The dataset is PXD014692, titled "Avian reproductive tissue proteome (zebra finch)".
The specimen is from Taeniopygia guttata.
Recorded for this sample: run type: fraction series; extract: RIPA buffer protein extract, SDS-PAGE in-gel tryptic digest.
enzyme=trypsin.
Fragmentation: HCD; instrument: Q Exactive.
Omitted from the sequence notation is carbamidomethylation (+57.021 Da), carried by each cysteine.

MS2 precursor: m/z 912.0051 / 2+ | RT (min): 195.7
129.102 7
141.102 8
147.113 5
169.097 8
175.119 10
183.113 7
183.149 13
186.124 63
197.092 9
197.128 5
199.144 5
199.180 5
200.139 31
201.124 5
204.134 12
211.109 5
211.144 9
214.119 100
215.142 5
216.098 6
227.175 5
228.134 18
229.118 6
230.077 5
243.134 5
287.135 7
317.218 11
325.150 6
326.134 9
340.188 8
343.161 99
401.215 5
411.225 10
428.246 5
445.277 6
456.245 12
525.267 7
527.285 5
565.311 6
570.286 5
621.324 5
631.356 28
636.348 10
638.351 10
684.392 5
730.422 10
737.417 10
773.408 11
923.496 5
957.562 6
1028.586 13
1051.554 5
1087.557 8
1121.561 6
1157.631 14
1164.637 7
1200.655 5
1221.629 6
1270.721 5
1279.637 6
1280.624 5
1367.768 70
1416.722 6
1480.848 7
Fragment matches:
* 147.113 = y1
* 204.134 = y2
* 317.218 = y3
* 445.277 = y4
* 631.356 = y5
* 730.422 = y6
* 1028.586 = y9
* 1157.631 = y10
* 1270.721 = y11
* 1367.768 = y12
* 684.392 = y12²⁺
* 1480.848 = y13
* 214.119 = b2
* 343.161 = b3
* 456.245 = b4
* 129.102 = y1-H2O
* 428.246 = y4-NH3
* 197.092 = b2-NH3
* 325.150 = b3-H2O
* 326.134 = b3-NH3
* 186.124 = a2
* 183.149 = int(LP-CO)
* 200.139 = int(NL-CO)
* 201.124 = int(VE-CO)
* 211.109 = int(VE-H2O)
* 211.144 = int(LP)
* 228.134 = int(NL)
* 229.118 = int(VE)
* 243.134 = int(EL)
* 340.188 = int(ELP)
* 411.225 = int(PIEA)
* 525.267 = int(PIEAN)
* 638.351 = int(PIEANL)
Interpretation: NVELPIEANLVWQLGK
Probability: 0.99
Competing matches: none
Modified residues: none | Elemental formula: C84H135N21O24 | Calculated monoisotopic mass: 1821.9989 Da | Mass error: -1.8 ppm | Bond coverage: 12 of 15 | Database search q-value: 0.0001 | Protein: Heat shock protein 105 kDa (HSPH1, H0ZNA4) | Species: Taeniopygia guttata | Neutral mass: 1821.996 Da | Residues whose order the peaks leave open: N1-V2, A8-L10